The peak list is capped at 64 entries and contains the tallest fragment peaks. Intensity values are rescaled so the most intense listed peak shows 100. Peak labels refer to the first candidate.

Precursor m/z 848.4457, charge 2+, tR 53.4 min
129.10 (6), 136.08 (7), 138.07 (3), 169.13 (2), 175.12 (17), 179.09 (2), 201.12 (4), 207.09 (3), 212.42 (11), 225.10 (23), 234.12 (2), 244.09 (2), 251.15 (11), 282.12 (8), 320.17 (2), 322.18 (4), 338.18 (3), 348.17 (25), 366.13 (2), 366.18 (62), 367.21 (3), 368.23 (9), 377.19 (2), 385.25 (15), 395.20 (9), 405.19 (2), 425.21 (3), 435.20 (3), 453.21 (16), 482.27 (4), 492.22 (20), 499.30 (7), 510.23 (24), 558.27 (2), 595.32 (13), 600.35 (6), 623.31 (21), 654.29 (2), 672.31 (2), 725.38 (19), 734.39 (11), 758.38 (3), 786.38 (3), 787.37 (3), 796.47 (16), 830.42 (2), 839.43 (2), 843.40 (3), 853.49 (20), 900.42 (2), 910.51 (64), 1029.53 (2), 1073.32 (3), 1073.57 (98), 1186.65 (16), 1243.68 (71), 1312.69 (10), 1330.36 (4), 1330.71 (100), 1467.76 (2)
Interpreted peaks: 136.08 -> imm Y, 175.12 -> y1, 201.12 -> a2, 207.09 -> int HS-H2O, 225.10 -> int HS, 251.15 -> int LH, 282.12 -> int HSG, 338.18 -> a3, 348.17 -> b3-H2O, 366.18 -> b3, 368.23 -> y3-NH3, 385.25 -> y3, 395.20 -> int LHSG, 435.20 -> b4-H2O, 453.21 -> b4, 482.27 -> y4-NH3, 492.22 -> b5-H2O, 499.30 -> y4, 510.23 -> b5, 595.32 -> a6, 600.35 -> y5, 623.31 -> b6, 725.38 -> y14-H2O(2+), 734.39 -> y14(2+), 758.38 -> a7, 786.38 -> b7, 796.47 -> y7, 839.43 -> p-H2O(2+), 843.40 -> b8, 853.49 -> y8, 900.42 -> b9, 910.51 -> y9, 1073.57 -> y10, 1186.65 -> y11, 1243.68 -> y12, 1330.71 -> y13, 1467.76 -> y14
Suggested sequence: DLHSGIYGGPVTNPIR
How sure: 0.99
Modified residues: none
Molecular formula: C75H118N22O23
Theoretical neutral mass: 1694.8740 Da
Error: +1.7 ppm
Bond coverage: 12 of 15
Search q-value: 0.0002
Protein match: Peptidase M20 dimerisation domain-containing protein (HYPDE_28503, N0BB82)
Protein positions: 221-236
Neutral mass: 1694.877 Da
Residues whose order the peaks leave open: D1-L2, P10-V11, P14-I15

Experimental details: The sample under study is from Hyphomicrobium sp. MC8b. Experimental condition: strain: MC8b; material: cells; medium: mineral minimal medium; time: exponential phase; genome: PRJEB40967. The proteins were cleaved with trypsin. For these measurements the instrument was Q Exactive HF.